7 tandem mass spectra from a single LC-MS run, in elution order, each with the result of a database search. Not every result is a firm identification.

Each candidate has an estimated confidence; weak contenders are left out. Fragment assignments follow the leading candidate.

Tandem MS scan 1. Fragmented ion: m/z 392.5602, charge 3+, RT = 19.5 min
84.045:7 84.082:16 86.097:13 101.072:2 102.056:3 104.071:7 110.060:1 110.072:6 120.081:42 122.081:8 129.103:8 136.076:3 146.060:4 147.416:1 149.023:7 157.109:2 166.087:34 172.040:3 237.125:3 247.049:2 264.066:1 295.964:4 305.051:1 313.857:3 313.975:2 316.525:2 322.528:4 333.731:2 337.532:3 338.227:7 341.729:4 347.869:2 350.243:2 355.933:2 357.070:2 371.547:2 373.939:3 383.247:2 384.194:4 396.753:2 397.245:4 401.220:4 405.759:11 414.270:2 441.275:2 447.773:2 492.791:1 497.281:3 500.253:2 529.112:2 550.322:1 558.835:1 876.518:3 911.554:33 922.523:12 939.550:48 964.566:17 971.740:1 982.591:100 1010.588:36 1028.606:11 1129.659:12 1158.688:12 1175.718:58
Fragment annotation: y1 +F (166.087); y2 +A (237.125); b5^2 (341.729); b6^2 +Q (405.759); b7 +E (939.550); b8 +A (1010.588); b6-H2O^2 (396.753); b6-NH3^2 (397.245); b7-NH3 (922.523); b8-NH3^2 (497.281); a7 (911.554); a8 (982.591); imm. E-H2O (84.045); imm. K-NH3 (84.082); imm. L/I (86.097); imm. Q (101.072); imm. E (102.056); imm. F (120.081)
Candidate peptides: {"RIRQKQEAF": 0.85}
Formula: C51H86N18O14
Mass error: +1.4 ppm
Protein's organism: Homo sapiens
Residues whose order the peaks leave open: R1-K5

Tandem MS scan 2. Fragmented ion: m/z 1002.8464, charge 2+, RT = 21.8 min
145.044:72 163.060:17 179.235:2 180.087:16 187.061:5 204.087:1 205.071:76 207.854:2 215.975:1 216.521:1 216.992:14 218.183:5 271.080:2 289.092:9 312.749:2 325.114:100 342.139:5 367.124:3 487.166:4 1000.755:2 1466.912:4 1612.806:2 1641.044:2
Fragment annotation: none made
Candidate peptides: unassigned

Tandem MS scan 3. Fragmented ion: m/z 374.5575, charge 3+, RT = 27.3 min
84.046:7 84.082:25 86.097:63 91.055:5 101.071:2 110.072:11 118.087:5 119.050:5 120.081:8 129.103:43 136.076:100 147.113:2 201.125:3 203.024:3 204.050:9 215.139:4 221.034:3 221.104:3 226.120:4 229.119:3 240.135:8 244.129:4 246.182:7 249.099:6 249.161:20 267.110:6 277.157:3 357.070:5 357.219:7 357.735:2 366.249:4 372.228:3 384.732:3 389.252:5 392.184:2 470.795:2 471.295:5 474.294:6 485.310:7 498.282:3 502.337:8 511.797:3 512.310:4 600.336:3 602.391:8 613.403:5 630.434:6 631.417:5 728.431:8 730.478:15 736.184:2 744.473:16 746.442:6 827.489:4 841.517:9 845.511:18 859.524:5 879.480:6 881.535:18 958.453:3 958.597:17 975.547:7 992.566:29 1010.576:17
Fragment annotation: none made
Candidate peptides: none found
A peptide near this m/z would explain some peaks: IEHNKLRTI [z=3] - y3 (389.252); y4 (502.337); y5 (630.434); y6 (744.473); y7 (881.535); b8 (992.566); y8 (1010.576)

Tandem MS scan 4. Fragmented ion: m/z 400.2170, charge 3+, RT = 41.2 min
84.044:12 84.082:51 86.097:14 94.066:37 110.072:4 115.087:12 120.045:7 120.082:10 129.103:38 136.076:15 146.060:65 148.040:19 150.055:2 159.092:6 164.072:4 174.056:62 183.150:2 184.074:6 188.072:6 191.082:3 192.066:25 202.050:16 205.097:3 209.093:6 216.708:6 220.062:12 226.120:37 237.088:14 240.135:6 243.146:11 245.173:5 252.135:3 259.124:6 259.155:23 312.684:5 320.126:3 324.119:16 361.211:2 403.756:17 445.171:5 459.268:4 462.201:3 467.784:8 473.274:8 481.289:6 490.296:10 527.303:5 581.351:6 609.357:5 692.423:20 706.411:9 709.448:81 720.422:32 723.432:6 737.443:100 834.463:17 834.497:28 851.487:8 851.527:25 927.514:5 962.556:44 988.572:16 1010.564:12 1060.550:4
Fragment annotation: none made
Candidate peptides: no reliable match

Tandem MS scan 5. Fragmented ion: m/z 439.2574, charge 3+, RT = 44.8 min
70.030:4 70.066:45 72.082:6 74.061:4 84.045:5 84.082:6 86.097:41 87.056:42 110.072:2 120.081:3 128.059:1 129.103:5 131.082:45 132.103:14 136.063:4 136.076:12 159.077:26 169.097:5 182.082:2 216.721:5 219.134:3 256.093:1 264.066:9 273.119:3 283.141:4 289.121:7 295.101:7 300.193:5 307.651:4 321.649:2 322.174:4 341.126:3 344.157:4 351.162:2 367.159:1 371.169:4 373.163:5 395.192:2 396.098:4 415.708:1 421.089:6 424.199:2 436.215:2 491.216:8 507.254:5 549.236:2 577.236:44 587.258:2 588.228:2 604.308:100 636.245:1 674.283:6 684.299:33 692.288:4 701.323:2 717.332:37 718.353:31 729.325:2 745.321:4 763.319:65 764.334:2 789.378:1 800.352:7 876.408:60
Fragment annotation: none made
Candidate peptides: no reliable match

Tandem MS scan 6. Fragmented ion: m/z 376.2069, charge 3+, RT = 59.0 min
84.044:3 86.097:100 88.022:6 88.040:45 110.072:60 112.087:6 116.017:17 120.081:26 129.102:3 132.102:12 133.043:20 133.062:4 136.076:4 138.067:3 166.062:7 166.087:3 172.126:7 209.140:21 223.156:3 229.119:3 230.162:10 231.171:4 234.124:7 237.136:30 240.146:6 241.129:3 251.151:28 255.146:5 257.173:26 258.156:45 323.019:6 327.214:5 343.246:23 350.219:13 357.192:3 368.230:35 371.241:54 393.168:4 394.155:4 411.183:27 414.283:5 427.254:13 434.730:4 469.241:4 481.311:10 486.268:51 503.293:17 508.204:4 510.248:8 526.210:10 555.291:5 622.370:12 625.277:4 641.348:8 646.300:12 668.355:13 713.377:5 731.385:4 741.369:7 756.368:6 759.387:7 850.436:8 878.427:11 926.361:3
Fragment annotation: none made
Candidate peptides: unknown

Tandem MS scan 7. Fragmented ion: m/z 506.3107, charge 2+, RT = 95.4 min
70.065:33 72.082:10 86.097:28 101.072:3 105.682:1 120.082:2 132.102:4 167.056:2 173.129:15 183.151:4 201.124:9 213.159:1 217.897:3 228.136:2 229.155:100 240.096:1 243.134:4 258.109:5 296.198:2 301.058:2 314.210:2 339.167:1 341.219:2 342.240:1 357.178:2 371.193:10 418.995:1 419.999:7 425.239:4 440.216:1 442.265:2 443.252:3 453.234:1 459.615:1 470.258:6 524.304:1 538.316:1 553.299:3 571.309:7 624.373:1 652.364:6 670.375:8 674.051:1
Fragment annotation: y1 +I (132.102); y2 +P (229.155); y3 +L (342.240); b2 +TV (201.124); b3 +L (314.210); b4 +E (443.252); b5 +Q (571.309); b6 +V (670.375); b3-H2O (296.198); b4-H2O (425.239); b5-H2O (553.299); b6-H2O (652.364); a2 (173.129); VL internal (213.159); QV internal (228.136); LE internal (243.134); EQ internal (258.109); EQV-H2O internal (339.167); QVL internal (341.219); EQV internal (357.178); LEQ internal (371.193); imm. P (70.065); imm. V (72.082); imm. L/I (86.097); imm. Q (101.072)
Candidate peptides: {"TVLEQVLPI": 0.98}
Formula: C47H82N10O14
Mass error: +5.6 ppm
Protein's organism: Homo sapiens
Residues whose order the peaks leave open: T1-V2

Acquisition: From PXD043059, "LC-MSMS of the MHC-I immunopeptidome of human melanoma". Origin (species): Homo sapiens. Sample details: extract: MHC class I immunoprecipitated peptides. No protease step here; the peptides were measured undigested. The instrument was orbitrap.